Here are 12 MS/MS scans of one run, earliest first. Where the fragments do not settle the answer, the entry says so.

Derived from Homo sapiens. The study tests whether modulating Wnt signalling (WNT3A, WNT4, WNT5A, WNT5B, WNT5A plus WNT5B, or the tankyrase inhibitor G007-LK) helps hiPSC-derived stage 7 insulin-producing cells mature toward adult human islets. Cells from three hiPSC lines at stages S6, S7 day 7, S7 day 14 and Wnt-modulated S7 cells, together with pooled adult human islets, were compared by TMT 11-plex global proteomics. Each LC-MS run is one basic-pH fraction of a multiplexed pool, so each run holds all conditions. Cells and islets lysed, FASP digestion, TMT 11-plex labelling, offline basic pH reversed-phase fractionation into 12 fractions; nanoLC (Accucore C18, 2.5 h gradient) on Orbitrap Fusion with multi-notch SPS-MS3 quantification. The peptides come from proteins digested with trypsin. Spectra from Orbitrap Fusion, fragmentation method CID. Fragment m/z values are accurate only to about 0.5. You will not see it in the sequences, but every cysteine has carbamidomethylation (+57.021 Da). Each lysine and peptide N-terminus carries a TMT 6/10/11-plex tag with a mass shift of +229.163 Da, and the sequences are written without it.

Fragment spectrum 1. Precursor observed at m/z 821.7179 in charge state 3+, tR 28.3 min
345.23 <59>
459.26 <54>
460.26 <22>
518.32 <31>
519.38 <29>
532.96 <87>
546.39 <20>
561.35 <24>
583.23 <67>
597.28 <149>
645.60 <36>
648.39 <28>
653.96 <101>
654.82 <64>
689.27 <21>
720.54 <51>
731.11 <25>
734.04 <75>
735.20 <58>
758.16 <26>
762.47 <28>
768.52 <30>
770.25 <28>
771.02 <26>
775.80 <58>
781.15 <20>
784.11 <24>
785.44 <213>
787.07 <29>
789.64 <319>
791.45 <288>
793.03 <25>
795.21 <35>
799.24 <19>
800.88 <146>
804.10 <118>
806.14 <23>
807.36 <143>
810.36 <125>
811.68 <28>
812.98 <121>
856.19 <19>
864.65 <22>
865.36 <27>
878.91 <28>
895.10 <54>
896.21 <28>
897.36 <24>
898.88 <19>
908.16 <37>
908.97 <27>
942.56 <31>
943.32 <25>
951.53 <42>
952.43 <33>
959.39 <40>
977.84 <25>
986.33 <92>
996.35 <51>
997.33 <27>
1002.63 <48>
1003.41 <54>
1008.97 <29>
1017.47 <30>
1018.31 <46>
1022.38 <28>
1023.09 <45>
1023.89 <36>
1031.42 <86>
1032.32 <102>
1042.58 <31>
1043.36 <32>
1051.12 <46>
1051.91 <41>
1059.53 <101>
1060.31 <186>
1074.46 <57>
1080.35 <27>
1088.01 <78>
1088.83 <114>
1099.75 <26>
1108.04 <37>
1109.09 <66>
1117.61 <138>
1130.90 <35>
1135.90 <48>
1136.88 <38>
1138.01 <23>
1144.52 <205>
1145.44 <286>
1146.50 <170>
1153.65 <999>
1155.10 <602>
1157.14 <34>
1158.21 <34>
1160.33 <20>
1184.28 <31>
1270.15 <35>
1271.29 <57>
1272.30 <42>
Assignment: DNSCKENCTCSSCLLR with an M+1 precursor
Conf.: firm
Source protein: Ectodysplasin-A receptor-associated adapter protein (EDARADD, Q8WWZ3)
Location: 93-108
Annotated peaks: 345.23 [b1], 459.26 [b2], 460.26 [b2 isotope], 518.32 [a3], 546.39 [b3], 561.35 [y4], 597.28 [b6^2], 648.39 [y5], 653.96 [b7^2], 1031.42 [b13^2], 1059.53 [y15^2], 1144.52 [b15^2]

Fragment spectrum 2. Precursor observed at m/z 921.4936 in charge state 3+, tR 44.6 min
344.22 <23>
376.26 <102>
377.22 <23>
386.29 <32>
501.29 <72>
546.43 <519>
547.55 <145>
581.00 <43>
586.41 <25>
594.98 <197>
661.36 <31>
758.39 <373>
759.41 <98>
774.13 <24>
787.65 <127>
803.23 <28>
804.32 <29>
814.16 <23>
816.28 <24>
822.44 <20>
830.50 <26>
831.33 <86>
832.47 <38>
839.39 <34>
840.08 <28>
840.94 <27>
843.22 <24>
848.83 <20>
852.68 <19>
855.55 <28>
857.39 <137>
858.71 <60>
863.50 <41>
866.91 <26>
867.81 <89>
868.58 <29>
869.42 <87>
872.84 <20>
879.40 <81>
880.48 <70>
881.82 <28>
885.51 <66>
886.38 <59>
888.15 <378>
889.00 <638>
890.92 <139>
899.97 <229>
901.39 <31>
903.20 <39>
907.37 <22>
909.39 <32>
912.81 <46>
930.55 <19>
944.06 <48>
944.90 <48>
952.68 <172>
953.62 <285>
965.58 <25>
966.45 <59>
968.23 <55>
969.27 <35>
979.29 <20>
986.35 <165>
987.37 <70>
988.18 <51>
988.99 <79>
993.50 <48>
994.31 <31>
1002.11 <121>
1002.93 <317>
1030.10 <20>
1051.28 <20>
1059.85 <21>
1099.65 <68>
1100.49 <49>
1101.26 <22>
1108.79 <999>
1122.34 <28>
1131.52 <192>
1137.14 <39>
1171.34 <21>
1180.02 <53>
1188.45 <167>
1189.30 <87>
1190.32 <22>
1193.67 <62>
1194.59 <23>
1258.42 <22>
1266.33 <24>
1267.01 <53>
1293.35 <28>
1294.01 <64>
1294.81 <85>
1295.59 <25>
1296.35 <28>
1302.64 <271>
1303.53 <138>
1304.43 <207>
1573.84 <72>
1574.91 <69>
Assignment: RDCAVKPCQSDEVPDGIK with an M+1 precursor
Conf.: firm
Source protein: ERO1-like protein alpha (ERO1A, Q96HE7)
Location: 97-114
Annotated peaks: 376.26 [y1], 377.22 [y1 isotope], 386.29 [b1], 501.29 [b2], 546.43 [y3], 547.55 [y3 isotope], 594.98 [y9^2 or b6^2], 758.39 [y5], 759.41 [y5 isotope], 787.65 [y12^2 or b9^2], 831.33 [b5], 832.47 [b5 isotope], 839.39 [y6-18], 857.39 [y6], 879.40 [b11-18^2], 888.15 [b11^2], 952.68 [b12^2], 986.35 [y7], 987.37 [y7 isotope], 1002.93 [b13^2], 1108.79 [b15^2], 1131.52 [y16^2], 1137.14 [b16^2], 1193.67 [b17^2]

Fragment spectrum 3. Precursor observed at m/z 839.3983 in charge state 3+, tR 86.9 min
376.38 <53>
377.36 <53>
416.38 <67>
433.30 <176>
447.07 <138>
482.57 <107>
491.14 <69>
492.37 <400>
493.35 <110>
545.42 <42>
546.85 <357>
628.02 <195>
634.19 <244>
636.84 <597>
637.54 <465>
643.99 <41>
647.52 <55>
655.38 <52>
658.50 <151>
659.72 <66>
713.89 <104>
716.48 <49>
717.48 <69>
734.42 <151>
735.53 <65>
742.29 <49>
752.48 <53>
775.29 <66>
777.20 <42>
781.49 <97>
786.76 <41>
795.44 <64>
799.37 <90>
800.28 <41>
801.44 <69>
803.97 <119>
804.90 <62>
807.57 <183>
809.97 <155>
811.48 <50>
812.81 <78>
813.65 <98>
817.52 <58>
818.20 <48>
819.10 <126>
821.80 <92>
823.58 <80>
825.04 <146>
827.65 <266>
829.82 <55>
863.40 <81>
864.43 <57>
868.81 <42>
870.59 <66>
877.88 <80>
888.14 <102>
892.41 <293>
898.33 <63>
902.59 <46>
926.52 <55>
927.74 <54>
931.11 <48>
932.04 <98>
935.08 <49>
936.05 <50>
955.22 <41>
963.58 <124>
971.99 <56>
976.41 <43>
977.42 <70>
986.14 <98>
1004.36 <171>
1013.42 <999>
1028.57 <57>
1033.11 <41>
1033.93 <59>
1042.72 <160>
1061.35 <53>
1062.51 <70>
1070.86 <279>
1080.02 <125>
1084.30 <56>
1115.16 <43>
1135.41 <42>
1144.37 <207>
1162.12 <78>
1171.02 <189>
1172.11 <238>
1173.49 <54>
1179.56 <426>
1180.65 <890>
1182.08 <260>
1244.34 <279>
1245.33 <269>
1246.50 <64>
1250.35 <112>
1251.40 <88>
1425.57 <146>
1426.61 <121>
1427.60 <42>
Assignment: FDYSGVGSSDGNSEESTLGK with a sodium ion in place of a proton (+21.982 Da) (unlocalised)
Conf.: good
Source protein: Palmitoyl-protein thioesterase ABHD10, mitochondrial (ABHD10, Q9NUJ1)
Location: 110-129
Annotated peaks: 376.38 [y1], 433.30 [y2], 492.37 [b2], 493.35 [b2 isotope], 628.02 [y10-18^2], 636.84 [y10^2], 647.52 [y4], 655.38 [b3], 716.48 [y5-18], 717.48 [y5-17], 734.42 [y5], 735.53 [y5 isotope], 742.29 [b4], 781.49 [y13^2 or b5-18], 799.37 [b5], 800.28 [b5 isotope], 809.97 [y14^2], 827.65 [b14^2], 863.40 [y6], 864.43 [y6 isotope], 888.14 [y16^2], 986.14 [b17^2], 1013.42 [y18^2], 1042.72 [b18^2 or b8], 1070.86 [y19^2 or b19^2]

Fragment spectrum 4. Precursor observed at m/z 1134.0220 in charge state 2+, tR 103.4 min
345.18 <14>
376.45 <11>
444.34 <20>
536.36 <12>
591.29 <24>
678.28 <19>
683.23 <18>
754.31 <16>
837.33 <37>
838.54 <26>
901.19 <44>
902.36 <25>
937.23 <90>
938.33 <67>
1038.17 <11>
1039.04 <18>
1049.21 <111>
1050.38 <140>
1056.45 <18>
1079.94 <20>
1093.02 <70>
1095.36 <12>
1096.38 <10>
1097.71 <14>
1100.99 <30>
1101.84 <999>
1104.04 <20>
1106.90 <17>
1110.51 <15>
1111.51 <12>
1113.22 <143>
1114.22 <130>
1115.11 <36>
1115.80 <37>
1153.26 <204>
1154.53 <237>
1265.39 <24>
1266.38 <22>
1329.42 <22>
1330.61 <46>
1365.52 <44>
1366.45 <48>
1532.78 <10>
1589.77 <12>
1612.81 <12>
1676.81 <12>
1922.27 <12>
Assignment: DVFSGSDTDPDM(+15.99)AFCK with an M+1 precursor
Conf.: firm
Source protein: Multifunctional procollagen lysine hydroxylase and glycosyltransferase LH3 (PLOD3, O60568)
Location: 480-495
Annotated peaks: 591.29 [b3], 683.23 [y3], 754.31 [y4], 901.19 [y5], 902.36 [y5 isotope], 937.23 [b7], 938.33 [b7 isotope], 1113.22 [y7], 1153.26 [b9], 1329.42 [y9], 1365.52 [b11]

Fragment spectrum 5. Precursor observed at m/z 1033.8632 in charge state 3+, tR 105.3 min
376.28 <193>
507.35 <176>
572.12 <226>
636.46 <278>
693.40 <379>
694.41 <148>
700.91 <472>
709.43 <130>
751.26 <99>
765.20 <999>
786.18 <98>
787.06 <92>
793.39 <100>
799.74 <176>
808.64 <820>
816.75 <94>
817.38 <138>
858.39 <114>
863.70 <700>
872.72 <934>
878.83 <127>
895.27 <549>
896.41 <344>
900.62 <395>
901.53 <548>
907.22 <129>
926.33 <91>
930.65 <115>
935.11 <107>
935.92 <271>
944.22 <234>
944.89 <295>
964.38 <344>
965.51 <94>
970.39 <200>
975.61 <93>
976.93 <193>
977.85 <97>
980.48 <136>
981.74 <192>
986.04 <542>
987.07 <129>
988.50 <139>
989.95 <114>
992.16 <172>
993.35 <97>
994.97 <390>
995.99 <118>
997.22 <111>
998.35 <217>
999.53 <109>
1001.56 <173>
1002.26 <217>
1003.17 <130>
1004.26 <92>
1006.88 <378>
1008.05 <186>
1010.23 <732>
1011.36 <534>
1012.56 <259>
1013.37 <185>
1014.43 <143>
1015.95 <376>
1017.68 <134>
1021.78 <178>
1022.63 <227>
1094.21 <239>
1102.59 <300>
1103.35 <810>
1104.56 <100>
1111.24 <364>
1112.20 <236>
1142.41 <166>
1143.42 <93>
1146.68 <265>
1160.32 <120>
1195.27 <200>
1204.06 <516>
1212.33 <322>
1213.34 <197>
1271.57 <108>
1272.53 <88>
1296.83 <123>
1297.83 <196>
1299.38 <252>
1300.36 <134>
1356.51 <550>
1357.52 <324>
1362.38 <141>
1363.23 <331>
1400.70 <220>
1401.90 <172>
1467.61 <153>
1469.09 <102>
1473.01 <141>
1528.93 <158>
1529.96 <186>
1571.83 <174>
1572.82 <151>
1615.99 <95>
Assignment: KIAELEEEQSQGSTTN(+0.98)SDWMK
Conf.: fair
Annotated peaks: 376.28 [y1], 507.35 [y2 or b5^2], 636.46 [b7^2], 693.40 [y3], 694.41 [y3 isotope], 700.91 [b8^2], 765.20 [b9^2], 786.18 [y12^2], 808.64 [b10^2], 872.72 [b11^2], 895.27 [y5], 896.41 [y5 isotope], 900.62 [b4], 986.04 [b14-18^2], 994.97 [b14^2], 1010.23 [y6], 1011.36 [y6 isotope], 1103.35 [b16^2], 1111.24 [y7], 1112.20 [y7 isotope], 1142.41 [b6], 1143.42 [b6 isotope], 1146.68 [b17^2], 1204.06 [b18^2], 1212.33 [y8], 1213.34 [y8 isotope], 1271.57 [b7], 1272.53 [b7 isotope], 1299.38 [y9], 1300.36 [y9 isotope], 1356.51 [y10], 1357.52 [y10 isotope], 1400.70 [b8], 1528.93 [b9], 1529.96 [b9 isotope]

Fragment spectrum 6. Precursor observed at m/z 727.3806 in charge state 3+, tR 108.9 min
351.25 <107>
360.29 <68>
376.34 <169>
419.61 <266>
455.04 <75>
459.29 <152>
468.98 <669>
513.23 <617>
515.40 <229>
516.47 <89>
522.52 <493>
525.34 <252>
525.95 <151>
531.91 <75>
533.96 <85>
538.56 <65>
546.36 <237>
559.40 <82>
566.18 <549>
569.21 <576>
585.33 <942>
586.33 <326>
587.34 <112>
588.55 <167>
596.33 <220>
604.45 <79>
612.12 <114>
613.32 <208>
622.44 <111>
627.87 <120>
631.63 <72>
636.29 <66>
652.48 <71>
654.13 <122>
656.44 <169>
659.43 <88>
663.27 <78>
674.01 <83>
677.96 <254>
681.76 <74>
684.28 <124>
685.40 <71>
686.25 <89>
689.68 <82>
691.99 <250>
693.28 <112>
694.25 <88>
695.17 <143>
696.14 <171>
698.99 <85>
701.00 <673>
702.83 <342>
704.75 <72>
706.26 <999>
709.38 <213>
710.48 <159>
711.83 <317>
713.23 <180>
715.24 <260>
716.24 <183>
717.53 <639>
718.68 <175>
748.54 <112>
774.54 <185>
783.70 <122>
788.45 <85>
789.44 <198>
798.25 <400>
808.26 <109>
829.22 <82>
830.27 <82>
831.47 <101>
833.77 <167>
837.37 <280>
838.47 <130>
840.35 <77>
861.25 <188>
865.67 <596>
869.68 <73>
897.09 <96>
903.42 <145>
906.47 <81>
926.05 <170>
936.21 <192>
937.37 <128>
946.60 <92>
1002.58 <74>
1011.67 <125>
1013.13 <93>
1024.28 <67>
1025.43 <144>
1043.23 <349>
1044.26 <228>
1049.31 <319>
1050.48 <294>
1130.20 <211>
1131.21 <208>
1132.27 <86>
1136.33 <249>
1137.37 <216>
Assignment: GIDPPQVLSPDM(+15.99)VPPSER with an M+1 precursor
Conf.: good
Source protein: Epidermal growth factor receptor substrate 15-like 1 (EPS15L1, Q9UBC2)
Location: 347-364
Annotated peaks: 522.52 [y9^2], 566.18 [y10^2], 569.21 [b9^2], 585.33 [y5], 586.33 [y5 isotope], 612.12 [b4], 622.44 [y11^2], 684.28 [y6], 685.40 [y6 isotope], 798.25 [b13^2], 837.37 [b6 or b14-18^2], 936.21 [b7], 937.37 [b7 isotope], 1043.23 [y9], 1044.26 [y9 isotope], 1049.31 [b8], 1130.20 [y10], 1136.33 [b9], 1137.37 [b9 isotope]

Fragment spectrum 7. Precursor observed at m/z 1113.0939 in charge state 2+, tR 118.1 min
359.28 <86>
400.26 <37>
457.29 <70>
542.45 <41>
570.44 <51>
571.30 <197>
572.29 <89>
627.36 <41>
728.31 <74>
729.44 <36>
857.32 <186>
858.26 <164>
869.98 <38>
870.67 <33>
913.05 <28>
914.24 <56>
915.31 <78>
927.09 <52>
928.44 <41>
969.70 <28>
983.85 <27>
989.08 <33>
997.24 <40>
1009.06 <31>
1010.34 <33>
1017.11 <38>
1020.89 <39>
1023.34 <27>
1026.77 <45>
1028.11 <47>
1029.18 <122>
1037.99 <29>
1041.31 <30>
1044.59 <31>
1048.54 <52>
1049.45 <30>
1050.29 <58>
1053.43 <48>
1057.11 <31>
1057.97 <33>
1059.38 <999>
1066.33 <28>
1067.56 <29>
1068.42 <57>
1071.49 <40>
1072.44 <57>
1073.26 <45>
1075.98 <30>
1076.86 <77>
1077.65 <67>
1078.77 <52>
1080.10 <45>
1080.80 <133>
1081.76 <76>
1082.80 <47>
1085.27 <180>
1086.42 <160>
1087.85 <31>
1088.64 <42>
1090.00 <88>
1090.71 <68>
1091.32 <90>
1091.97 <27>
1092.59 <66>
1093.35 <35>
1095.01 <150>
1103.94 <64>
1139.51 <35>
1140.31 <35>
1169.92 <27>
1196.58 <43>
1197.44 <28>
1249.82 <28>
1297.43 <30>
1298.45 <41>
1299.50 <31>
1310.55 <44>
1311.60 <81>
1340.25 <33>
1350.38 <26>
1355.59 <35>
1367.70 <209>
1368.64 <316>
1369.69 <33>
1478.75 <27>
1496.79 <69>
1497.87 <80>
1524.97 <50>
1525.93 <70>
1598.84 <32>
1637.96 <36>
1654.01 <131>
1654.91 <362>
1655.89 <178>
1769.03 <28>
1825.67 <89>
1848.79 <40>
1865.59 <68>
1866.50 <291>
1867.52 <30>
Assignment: GLGLGTEGPQGTGGLEPDLAR with an M+1 precursor
Conf.: firm
Source protein: E3 ubiquitin-protein ligase RNF31 (RNF31, Q96EP0)
Location: 331-351
Annotated peaks: 359.28 [y3], 400.26 [b2], 542.45 [a4], 570.44 [b4], 571.30 [y5], 572.29 [y5 isotope], 627.36 [b5], 857.32 [b7], 870.67 [y8], 1067.56 [y11-18], 1139.51 [b10], 1310.55 [y13], 1367.70 [y14], 1478.75 [y15-18], 1524.97 [b15], 1654.01 [b16], 1654.91 [y17], 1655.89 [y17 isotope]

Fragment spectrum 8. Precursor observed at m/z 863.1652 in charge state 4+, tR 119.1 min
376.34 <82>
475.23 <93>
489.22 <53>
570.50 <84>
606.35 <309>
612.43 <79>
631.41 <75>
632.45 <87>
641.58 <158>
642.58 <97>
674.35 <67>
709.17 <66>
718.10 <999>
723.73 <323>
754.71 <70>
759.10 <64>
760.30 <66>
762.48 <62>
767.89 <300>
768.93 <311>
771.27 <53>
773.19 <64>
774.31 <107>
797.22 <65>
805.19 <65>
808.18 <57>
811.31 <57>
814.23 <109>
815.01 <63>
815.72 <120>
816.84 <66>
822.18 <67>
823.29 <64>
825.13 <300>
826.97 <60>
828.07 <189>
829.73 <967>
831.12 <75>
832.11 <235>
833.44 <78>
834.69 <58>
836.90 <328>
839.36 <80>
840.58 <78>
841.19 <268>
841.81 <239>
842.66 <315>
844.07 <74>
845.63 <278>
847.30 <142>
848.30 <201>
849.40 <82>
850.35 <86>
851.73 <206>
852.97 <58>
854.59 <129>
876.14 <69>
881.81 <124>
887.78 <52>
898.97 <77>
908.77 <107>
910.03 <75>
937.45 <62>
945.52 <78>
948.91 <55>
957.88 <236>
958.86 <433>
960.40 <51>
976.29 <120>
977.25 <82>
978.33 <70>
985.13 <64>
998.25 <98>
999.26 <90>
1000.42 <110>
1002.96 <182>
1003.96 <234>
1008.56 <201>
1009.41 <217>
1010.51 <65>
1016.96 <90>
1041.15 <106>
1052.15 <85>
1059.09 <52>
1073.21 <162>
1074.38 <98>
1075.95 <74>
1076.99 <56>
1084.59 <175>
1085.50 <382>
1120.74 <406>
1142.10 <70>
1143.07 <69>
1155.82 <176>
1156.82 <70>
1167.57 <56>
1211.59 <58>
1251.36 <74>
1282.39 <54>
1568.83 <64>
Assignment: LASTGTSEYAAYDQNITPLHTDFSGSSTER with an M+1 precursor
Conf.: good
Source protein: Integrator complex subunit 14 (INTS14, Q96SY0)
Location: 488-517
Annotated peaks: 475.23 [y4-17], 570.50 [b9^2], 612.43 [y11^2], 723.73 [y19^3], 760.30 [b6], 767.89 [y14^2], 847.30 [b7], 881.81 [y16^2], 945.52 [y17^2], 957.88 [b16^2], 1002.96 [y18^2], 1008.56 [b17^2], 1084.59 [y19^2], 1155.82 [y21^2]

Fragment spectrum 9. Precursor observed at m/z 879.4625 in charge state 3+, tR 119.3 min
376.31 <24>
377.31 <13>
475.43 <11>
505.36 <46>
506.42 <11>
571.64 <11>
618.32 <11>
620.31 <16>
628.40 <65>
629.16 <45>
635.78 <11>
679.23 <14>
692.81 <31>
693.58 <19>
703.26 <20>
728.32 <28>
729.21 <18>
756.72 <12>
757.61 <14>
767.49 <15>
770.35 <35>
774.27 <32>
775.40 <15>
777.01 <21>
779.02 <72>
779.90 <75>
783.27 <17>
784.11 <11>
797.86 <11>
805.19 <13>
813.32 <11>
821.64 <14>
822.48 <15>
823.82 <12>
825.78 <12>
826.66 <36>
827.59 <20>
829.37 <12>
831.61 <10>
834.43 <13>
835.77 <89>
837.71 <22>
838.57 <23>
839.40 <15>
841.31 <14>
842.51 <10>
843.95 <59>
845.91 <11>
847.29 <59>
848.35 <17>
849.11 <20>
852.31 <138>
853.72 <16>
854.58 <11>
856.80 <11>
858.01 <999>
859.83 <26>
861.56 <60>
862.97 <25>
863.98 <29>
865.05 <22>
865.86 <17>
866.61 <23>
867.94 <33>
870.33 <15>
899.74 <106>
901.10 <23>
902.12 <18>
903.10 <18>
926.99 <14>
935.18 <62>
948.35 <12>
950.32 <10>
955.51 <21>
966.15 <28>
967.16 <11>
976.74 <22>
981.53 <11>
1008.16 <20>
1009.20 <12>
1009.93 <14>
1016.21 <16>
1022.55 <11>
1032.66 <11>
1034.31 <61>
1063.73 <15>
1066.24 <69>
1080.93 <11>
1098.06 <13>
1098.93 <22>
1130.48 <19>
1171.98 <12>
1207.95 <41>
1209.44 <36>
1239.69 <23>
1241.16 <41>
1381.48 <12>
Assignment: FCFVKDEATLQAM(+15.99)DEK with an M+1 precursor
Conf.: firm
Source protein: Kynurenine--oxoglutarate transaminase 1 (KYAT1, Q16773)
Location: 399-414
Annotated peaks: 376.31 [y1], 505.36 [y2], 506.42 [y2 isotope], 628.40 [b6^2], 728.32 [b8^2], 779.02 [b9^2], 835.77 [b10^2], 838.57 [y5], 839.40 [y5 isotope], 899.74 [b11^2], 935.18 [b12^2], 976.74 [y13^2], 1066.24 [b14^2]

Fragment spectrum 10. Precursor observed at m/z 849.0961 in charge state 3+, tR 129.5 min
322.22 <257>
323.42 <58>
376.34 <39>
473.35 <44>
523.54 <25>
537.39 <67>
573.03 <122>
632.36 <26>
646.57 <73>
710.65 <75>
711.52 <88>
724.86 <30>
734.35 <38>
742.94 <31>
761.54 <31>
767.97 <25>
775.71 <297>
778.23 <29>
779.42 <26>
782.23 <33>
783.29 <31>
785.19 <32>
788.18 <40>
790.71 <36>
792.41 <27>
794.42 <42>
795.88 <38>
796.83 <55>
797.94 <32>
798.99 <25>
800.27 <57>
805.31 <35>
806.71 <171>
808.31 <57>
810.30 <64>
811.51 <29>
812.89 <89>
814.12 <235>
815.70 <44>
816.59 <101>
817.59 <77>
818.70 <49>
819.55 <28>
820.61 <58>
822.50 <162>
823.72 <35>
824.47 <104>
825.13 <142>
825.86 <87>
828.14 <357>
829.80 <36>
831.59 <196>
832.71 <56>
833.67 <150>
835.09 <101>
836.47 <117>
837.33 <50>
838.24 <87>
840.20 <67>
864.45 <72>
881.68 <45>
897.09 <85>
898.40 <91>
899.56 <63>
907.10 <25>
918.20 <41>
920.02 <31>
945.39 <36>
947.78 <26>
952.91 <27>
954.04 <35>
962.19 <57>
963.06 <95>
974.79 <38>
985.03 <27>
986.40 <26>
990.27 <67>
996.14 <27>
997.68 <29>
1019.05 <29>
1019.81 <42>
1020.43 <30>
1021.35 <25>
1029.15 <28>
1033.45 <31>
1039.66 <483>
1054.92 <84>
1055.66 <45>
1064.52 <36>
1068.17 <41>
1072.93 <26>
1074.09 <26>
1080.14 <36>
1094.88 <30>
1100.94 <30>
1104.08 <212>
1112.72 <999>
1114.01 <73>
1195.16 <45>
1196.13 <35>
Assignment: DKNEQAFEEVFQNAN(+0.98)FR
Conf.: good
Other contenders: DKNEQAFEEVFQN(+0.98)ANFR, speculative
The doubt is over which residue is modified.
Precursor mass error: +0.6 ppm
Source protein: Replication protein A 70 kDa DNA-binding subunit (RPA1, P27694)
Location: 552-568
Annotated peaks under the best match: 322.22 [y2], 573.03 [b6^2], 775.71 [b9^2], 816.59 [b3], 825.13 [b10^2], 898.40 [b11^2], 1054.92 [b14^2], 1112.72 [b15^2]

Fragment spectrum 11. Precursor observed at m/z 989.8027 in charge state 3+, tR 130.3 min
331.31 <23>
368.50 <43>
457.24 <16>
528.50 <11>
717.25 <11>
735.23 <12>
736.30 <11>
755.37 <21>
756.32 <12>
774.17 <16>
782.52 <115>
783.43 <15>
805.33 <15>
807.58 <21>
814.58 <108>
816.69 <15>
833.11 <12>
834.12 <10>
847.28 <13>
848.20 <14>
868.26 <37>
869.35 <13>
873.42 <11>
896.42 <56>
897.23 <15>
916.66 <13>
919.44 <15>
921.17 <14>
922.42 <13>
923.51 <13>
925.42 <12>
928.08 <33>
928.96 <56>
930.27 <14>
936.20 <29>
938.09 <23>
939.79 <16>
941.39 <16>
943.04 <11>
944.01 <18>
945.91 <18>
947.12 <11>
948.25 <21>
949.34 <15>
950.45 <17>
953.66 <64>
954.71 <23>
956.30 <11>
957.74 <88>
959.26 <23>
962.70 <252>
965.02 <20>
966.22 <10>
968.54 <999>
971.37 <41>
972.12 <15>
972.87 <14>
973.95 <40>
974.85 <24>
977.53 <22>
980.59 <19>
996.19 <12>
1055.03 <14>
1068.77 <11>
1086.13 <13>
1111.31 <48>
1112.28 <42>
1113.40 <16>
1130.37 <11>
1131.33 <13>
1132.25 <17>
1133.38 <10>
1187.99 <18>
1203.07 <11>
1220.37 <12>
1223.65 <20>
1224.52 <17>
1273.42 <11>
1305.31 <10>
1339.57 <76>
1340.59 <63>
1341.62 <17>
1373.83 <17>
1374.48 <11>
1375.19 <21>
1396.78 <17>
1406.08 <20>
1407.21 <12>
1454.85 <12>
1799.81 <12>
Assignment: GAVAGGLIQDLDNCSVM(+15.99)AVDCEDRR with an M+1 precursor
Conf.: firm
Source protein: DCC-interacting protein 13-beta (APPL2, Q8NEU8)
Location: 315-339
Annotated peaks: 331.31 [y2], 755.37 [b7], 756.32 [b7 isotope], 814.58 [y13^2], 868.26 [b8], 869.35 [b8 isotope], 928.08 [y15^2], 968.54 [a9], 973.95 [b17^2], 1111.31 [b10], 1112.28 [b10 isotope], 1339.57 [b12]

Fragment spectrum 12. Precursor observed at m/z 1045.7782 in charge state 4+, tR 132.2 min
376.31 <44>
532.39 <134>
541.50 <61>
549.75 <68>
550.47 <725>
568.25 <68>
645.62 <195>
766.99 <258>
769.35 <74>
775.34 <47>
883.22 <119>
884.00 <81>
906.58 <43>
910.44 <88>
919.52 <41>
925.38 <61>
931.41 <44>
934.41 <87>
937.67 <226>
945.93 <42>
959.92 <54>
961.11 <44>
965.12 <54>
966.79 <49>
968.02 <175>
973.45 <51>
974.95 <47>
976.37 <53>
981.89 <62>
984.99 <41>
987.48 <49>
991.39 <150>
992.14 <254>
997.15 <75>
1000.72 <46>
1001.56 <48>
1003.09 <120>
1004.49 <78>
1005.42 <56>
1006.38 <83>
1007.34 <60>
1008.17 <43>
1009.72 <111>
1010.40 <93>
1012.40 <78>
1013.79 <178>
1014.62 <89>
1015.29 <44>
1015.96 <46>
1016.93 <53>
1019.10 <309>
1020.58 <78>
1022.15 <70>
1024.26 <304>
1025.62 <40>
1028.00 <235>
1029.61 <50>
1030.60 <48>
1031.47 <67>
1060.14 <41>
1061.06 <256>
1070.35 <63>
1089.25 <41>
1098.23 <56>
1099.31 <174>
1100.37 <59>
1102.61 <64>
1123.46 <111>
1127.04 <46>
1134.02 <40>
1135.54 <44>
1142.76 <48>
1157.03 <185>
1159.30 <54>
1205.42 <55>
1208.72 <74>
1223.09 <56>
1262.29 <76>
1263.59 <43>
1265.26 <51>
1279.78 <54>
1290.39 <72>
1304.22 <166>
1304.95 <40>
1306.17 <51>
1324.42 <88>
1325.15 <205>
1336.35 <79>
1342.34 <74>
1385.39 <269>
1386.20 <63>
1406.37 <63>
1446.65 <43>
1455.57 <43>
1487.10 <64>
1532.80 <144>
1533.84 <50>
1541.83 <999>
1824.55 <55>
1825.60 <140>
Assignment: LNVFKNDQDTWDYTNPNLSGQGDPGSNPN(+0.98)KR
Conf.: tentative
Other contenders: LNVFKNDQDTWDYTNPN(+0.98)LSGQGDPGSNPNKR, speculative; LNVFKNDQDTWDYTNPNLSGQ(+0.98)GDPGSNPNKR, speculative
The doubt is over which residue is modified.
Source protein: Heterogeneous nuclear ribonucleoprotein L (HNRNPL, P14866)
Location: 273-303
Annotated peaks under the best match: 532.39 [y2], 550.47 [y8^2], 645.62 [b7^2], 766.99 [b9^2], 910.44 [b11^2], 934.41 [y16^2], 968.02 [b12^2], 991.39 [y17^2], 1003.09 [y25^3], 1123.46 [y19^2], 1157.03 [b15^2], 1324.42 [y22^2], 1532.80 [b9], 1533.84 [b9 isotope]